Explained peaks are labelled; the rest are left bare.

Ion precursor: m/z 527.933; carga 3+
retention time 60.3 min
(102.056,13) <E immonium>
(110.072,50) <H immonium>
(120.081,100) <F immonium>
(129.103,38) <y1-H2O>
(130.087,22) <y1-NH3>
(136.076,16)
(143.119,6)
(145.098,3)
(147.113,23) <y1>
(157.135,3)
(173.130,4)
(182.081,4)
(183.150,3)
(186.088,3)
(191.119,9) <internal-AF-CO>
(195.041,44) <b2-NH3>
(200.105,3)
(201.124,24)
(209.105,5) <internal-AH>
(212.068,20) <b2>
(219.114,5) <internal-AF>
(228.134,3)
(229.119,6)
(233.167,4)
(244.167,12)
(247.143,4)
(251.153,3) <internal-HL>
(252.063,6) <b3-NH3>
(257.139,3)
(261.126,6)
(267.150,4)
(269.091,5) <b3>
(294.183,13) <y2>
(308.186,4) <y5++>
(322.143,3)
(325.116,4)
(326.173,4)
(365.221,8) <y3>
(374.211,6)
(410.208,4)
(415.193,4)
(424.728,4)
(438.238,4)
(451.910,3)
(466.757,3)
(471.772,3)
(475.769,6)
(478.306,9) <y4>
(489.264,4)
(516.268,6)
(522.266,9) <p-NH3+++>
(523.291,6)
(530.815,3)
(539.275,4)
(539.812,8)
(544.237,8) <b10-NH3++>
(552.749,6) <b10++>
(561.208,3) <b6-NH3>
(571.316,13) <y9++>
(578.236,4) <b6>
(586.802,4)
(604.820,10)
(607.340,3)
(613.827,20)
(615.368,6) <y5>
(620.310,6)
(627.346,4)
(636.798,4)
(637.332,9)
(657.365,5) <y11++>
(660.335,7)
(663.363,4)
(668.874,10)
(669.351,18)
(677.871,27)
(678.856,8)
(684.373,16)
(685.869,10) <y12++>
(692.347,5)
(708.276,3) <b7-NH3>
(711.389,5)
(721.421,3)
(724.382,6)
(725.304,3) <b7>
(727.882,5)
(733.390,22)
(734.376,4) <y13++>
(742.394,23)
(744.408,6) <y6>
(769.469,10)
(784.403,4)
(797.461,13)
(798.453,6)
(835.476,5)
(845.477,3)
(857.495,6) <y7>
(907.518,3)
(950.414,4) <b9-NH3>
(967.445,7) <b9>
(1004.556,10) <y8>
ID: NN(-17.03)GTAHFLEHLAFK - likely, 65%; N(-17.03)NGTAHFLEHLAFK - unlikely, 10%; another sequence or form - unlikely, 25%
Localization is not certain.
Measured neutral mass: 1580.777 Da

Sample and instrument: The sample under study is from Saccharomyces cerevisiae. Recorded for this sample: material: mitochondria; genotype: fmp40 deletion; method: Orbitrap Exploris 480, DDA positive mode. Protease for the digest: trypsin. Precursor fragmentation: HCD.